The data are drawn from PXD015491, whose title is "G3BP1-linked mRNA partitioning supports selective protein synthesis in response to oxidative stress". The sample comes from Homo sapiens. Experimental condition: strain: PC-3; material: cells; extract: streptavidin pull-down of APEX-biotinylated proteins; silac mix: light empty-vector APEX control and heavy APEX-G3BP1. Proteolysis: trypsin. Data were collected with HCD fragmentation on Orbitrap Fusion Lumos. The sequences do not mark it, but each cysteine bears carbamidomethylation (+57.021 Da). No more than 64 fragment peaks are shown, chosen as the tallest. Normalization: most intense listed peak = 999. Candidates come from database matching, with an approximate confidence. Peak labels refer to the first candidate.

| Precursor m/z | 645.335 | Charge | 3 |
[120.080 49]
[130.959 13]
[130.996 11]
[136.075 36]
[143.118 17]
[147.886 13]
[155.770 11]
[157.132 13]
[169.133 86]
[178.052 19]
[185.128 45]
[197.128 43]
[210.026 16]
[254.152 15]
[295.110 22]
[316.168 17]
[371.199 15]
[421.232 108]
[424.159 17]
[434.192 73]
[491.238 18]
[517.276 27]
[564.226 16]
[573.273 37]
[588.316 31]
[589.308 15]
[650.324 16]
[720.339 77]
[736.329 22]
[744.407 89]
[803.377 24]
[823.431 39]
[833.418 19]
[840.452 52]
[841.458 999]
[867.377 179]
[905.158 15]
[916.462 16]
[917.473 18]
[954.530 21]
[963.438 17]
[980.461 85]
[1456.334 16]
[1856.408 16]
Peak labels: y(8) (841.458); b(7) (867.377); y(8)²⁺ (421.232); y(7) (744.407); int PV-CO (169.133); b(8) (980.461); b(6) (720.339); imm. F (120.080); b(2) (185.128); int PV (197.128); b(5) (573.273); y(5) (588.316); y(4) (517.276); b(7)-CH4SO (803.377); int FM(+15.99) (295.110); y(9) (954.530); b(8)-CH4SO+i (917.473); b(8)-NH3 (963.438); b(3) (316.168); b(8)-CH4SO (916.462); int PVG (254.152); a(2) (157.132)
Candidates, best first:
1. LAMQEFM(+15.99)ILPVGAANFR(+10.01) (prob. 99%)
Modifications: oxidation on M7 and a heavy SILAC label on R17; Calculated monoisotopic mass: 1932.9829 Da; Explained intensity: 81%; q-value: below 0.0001; From protein: Alpha-enolase (ENO1, P06733); Residues: 163-179; Observed mass: 1932.983 Da; Order not shown by the fragments: L1-A2, Q4-E5, V11-G12, A14-R17